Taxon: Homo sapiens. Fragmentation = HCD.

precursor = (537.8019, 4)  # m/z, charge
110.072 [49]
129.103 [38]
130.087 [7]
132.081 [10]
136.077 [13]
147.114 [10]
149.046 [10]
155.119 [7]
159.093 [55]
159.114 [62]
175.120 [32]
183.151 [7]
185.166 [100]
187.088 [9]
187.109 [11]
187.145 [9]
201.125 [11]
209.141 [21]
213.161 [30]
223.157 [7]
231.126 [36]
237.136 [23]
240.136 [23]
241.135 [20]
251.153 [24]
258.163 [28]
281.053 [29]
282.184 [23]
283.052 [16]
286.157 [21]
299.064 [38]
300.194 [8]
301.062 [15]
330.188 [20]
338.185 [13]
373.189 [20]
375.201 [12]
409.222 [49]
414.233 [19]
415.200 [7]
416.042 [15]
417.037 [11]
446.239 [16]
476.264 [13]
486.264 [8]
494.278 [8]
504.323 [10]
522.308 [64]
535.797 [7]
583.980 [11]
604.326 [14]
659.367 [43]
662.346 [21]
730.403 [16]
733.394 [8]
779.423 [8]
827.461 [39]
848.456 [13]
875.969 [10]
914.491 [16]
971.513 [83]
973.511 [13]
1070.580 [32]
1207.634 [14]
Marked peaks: 110.072 (imm H), 136.077 (imm Y), 159.093 (imm W), 159.114 (internal-SV-CO), 175.120 (y1), 185.166 (a2), 187.109 (internal-SV), 201.125 (internal-LS), 209.141 (internal-HV-CO), 213.161 (b2), 223.157 (internal-HL-CO), 237.136 (internal-HV), 251.153 (internal-HL), 258.163 (internal-VW-CO), 282.184 (b3-H2O), 286.157 (internal-VW), 300.194 (b3), 330.188 (y5^2+), 338.185 (y2), 373.189 (internal-SVW), 409.222 (y3), 414.233 (y7^2+), 415.200 (internal-WVE), 486.264 (y9^2+), 494.278 (internal-VEKH), 522.308 (y4), 535.797 (y10^2+), 583.980 (y15^3+), 604.326 (y11^2+), 659.367 (y5), 730.403 (y6), 827.461 (y7), 914.491 (y8), 971.513 (y9), 1070.580 (y10), 1207.634 (y11)
Sequences that fit: {"VLSVWVEKHVGSPAHLAYR": "99%"}
Modified residues: none; Monoisotopic mass: 2147.1640 Da; Error: +6.7 ppm; Matched intensity: 70%; Backbone bonds with an ion: 14 of 18; Protein's organism: Homo sapiens; Precursor neutral mass: 2147.178 Da; Order not fixed by the main ion series: V1-L2, W5-K8